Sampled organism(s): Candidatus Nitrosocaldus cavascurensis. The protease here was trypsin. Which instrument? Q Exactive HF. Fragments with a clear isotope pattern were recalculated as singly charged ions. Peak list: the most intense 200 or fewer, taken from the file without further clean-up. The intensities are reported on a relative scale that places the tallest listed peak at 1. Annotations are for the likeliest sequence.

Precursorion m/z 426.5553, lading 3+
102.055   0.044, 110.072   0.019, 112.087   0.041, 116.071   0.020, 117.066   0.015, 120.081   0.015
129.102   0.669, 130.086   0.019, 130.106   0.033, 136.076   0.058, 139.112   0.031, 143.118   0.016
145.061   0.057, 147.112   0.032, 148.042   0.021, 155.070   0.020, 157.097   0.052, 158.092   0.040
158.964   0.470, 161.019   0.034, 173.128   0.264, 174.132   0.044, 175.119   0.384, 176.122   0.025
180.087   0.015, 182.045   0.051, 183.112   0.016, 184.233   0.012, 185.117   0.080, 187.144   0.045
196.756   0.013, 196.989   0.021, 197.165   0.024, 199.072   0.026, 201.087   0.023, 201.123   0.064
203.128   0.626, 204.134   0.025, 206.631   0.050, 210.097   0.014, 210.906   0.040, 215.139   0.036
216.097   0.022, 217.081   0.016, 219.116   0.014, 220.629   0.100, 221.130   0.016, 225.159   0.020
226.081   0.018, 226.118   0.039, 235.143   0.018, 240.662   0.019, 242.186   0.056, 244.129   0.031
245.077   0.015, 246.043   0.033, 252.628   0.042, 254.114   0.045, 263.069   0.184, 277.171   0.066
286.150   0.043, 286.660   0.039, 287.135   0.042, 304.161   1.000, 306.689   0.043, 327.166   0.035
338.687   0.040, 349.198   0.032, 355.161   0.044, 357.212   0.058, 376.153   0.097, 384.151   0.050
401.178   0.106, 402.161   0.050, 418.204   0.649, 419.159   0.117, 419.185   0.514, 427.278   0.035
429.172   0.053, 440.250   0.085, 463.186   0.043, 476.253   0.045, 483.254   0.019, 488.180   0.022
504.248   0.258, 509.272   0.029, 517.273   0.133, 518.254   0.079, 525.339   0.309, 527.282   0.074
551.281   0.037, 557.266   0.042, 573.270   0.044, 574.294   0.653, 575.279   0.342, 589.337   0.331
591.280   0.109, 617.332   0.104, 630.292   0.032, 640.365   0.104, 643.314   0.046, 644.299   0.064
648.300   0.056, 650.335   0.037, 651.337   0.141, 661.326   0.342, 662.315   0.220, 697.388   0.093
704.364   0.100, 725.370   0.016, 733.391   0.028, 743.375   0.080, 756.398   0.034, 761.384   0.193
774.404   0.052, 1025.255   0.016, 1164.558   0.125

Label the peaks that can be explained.
175.119 = y1 +R, 304.161 = y2 +E, 418.204 = y3 +N, 517.273 = y4 +V, 574.294 = y5 +G, 661.326 = y6 +S, 774.404 = y7 +L, 1164.558 = y10 +KDM(+15.99), 242.186 = b2 +LK, 357.212 = b3 +D, 504.248 = b4 +M(+15.99), 252.628 = b4^2, 617.332 = b5 +L, 704.364 = b6 +S, 761.384 = b7 +G, 158.092 = y1-NH3, 286.150 = y2-H2O, 287.135 = y2-NH3, 401.178 = y3-NH3, 557.266 = y5-NH3, 643.314 = y6-H2O, 644.299 = y6-NH3, 756.398 = y7-H2O, 225.159 = b2-NH3, 440.250 = b4-CH4SO, 640.365 = b6-CH4SO, 697.388 = b7-CH4SO, 743.375 = b7-H2O, 476.253 = a4, 589.337 = a5, 733.391 = a7, 117.066 = int(SG-CO), 129.102 = int(GV-CO), 145.061 = int(SG), 157.097 = int(GV), 173.128 = int(LS-CO), 183.112 = int(LS-H2O), 201.123 = int(LS), 244.129 = int(KD), 263.069 = int(DM(+15.99)), 376.153 = int(DM(+15.99)L), 463.186 = int(DM(+15.99)LS), 102.055 = imm. E, 112.087 = imm. R-NH3, 130.106 = int(GV-CO) M+1, 174.132 = int(LS-CO) M+1, 176.122 = y1 M+1

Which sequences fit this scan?
  LKDM(+15.99)LSGVNER (prob. 0.99)

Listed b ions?
b2, b3, b4, b5, b6 and b7.

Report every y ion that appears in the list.
y1, y2, y3, y4, y5, y6, y7 and y10.

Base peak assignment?
The peak at m/z 304.161 is y2: the last 2 residues (ER), charge 1+.

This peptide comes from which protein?
Uncharacterized protein (NCAV_1162, A0A2K5ARU7), residues 60 to 70.